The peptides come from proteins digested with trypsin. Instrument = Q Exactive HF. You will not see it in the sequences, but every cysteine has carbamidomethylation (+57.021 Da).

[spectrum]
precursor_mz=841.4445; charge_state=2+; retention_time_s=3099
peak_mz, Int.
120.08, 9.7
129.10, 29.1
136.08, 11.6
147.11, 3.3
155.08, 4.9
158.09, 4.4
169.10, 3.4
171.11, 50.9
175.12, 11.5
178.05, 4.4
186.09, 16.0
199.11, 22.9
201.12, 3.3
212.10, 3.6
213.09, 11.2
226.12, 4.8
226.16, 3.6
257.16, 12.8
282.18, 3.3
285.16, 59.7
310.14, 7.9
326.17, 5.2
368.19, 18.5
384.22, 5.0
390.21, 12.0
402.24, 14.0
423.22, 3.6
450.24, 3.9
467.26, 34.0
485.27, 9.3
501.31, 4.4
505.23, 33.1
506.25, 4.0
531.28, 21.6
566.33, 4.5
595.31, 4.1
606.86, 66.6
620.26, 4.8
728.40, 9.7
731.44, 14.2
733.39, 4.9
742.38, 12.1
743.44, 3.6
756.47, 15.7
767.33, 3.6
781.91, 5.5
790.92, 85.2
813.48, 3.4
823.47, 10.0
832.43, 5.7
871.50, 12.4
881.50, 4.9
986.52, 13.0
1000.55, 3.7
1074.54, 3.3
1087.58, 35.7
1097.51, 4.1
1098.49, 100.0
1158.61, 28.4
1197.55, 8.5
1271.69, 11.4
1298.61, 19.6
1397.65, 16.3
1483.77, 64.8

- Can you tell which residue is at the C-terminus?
  Residue: alanine (A).

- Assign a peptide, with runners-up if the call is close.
  TPPDLATDDAALVGVRA (confidence 0.99)

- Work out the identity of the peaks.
  - a2, 171.11
- b2, 199.11
- internal PPD, 310.14
- internal PDL, 326.17
- y4, 402.24
- internal PPDL, 423.22
- y5, 501.31
- b6, 595.31
- y15-H2O++, 733.39
- y15++, 742.38
- y8, 756.47
- y16-H2O++, 781.91
- y16++, 790.92
- precursor-H2O++, 832.43
- y9, 871.50
- y10, 986.52
- y11, 1087.58
- y12, 1158.61
- y13, 1271.69
- y15, 1483.77